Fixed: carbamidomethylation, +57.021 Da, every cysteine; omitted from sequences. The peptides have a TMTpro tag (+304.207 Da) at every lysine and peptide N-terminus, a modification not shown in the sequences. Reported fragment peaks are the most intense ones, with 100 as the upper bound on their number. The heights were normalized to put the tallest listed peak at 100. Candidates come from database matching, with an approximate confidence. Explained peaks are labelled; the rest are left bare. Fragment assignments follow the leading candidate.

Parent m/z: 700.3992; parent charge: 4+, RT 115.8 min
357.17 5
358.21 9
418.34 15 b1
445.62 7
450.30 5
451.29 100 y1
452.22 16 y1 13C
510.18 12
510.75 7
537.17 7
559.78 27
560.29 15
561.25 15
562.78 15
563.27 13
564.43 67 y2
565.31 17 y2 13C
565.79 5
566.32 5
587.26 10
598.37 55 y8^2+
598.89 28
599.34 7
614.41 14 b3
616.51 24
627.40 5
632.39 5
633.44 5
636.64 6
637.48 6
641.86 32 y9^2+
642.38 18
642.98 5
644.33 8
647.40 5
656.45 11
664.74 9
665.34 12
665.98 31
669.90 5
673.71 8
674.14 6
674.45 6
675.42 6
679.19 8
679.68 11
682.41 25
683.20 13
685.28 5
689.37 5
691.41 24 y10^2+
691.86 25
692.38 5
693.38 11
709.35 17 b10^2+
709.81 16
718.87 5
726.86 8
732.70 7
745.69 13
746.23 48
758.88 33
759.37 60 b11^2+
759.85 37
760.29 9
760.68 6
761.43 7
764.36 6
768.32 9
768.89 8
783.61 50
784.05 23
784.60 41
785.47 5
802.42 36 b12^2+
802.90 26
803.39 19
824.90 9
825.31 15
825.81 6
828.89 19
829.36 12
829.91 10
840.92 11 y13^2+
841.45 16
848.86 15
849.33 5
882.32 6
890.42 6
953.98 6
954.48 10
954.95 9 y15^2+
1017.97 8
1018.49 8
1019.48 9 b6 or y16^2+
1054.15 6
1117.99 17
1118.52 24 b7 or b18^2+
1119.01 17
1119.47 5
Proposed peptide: IPVFEEVLDAVSAPLQAEIK with a sodium ion in place of a proton (+21.982 Da) (unlocalised), 90%
Protein: Glycerophosphoryl diester phosphodiesterase (KY5_0934, A0A291Q2W4)
Protein positions: 72-91

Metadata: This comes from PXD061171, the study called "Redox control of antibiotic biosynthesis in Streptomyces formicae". Taxon: Streptomyces formicae. enzyme=trypsin. MS/MS on Orbitrap Eclipse, fragmentation by CID. MS2 resolution: low (0.5 m/z tolerance).